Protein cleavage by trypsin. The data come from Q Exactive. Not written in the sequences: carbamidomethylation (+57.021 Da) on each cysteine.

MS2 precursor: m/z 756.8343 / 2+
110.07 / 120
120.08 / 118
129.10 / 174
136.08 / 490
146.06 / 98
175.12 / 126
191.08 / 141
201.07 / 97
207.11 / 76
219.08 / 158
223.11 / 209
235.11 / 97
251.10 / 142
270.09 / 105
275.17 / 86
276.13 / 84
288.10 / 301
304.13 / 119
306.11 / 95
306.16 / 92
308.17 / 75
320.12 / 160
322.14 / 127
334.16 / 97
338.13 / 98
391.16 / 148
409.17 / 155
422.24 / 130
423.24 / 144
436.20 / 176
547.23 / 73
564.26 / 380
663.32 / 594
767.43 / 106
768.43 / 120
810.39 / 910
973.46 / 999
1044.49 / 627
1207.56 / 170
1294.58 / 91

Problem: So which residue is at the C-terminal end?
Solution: Residue: arginine (R).

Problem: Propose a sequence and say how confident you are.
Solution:
1. MSSYAYFVQTCR (99%)

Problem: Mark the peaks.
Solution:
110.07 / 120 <?>
120.08 / 118 <imm. F>
129.10 / 174 <?>
136.08 / 490 <imm. Y>
146.06 / 98 <?>
175.12 / 126 <y_1>
191.08 / 141 <a_2>
201.07 / 97 <b_2-H2O>
207.11 / 76 <internal YA-CO>
219.08 / 158 <b_2>
223.11 / 209 <internal SY-CO>
235.11 / 97 <internal YA>
251.10 / 142 <internal SY>
270.09 / 105 <?>
275.17 / 86 <?>
276.13 / 84 <?>
288.10 / 301 <b_3-H2O>
304.13 / 119 <internal SYA-H2O>
306.11 / 95 <b_3>
306.16 / 92 <?>
308.17 / 75 <?>
320.12 / 160 <internal SSY-H2O>
322.14 / 127 <internal SYA>
334.16 / 97 <?>
338.13 / 98 <internal SSY>
391.16 / 148 <?>
409.17 / 155 <internal SSYA>
422.24 / 130 <?>
423.24 / 144 <?>
436.20 / 176 <y_3>
547.23 / 73 <y_4-NH3>
564.26 / 380 <y_4>
663.32 / 594 <y_5>
767.43 / 106 <?>
768.43 / 120 <?>
810.39 / 910 <y_6>
973.46 / 999 <y_7>
1044.49 / 627 <y_8>
1207.56 / 170 <y_9>
1294.58 / 91 <y_10>

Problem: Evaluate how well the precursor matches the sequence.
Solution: Theory gives m/z 756.8341; the error is then +0.2 ppm.

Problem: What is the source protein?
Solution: HMG box domain-containing protein (LOC127363815, A0A8P4JXV2), residues 12 to 23 (not unique: other genes encoding it, 1).

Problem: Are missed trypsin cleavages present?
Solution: Count: 0.

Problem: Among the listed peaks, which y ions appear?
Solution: y1, y3, y4, y5, y6, y7, y8, y9 and y10.